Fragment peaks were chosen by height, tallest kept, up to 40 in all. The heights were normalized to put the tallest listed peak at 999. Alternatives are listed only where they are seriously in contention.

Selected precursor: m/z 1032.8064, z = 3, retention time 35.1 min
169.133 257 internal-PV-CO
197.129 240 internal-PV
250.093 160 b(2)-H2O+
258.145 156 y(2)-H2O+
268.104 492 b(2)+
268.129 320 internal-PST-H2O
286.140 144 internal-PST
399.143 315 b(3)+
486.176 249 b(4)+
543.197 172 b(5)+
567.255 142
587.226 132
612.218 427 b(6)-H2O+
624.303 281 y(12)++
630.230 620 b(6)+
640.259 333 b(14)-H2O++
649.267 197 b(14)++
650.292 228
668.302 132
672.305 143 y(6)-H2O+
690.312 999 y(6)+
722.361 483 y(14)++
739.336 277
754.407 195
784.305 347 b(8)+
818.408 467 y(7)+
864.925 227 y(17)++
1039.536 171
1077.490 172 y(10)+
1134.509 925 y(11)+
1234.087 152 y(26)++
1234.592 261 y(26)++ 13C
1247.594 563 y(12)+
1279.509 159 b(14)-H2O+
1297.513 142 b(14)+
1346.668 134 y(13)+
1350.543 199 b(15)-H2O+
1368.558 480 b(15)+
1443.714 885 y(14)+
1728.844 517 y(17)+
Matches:
1. [+43.0058]-SHMSGSPGPGGSNTAPSTPVIGGSDKPGMEEK - 90%
Modified residues: carbamylation on the N-terminus
Elemental formula: C126H202N38O49S2
Calculated monoisotopic mass: 3095.3924 Da
Error: +1.6 ppm
Intensity explained: 90%
Backbone bonds with an ion: 15 of 31
Protein: Extended synaptotagmin-2 (ESYT2, A0FGR8)
Order taken from the database: S1-H2, P7-G8, P9-T14, P16-T18, G23-D25, P27-K32

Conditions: The biological source of the sample is Homo sapiens. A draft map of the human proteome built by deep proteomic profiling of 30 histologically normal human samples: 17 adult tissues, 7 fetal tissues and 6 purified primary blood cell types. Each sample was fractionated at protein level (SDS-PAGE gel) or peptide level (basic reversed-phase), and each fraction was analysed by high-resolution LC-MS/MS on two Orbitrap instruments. The sample was digested using trypsin. The method of fragmentation was HCD.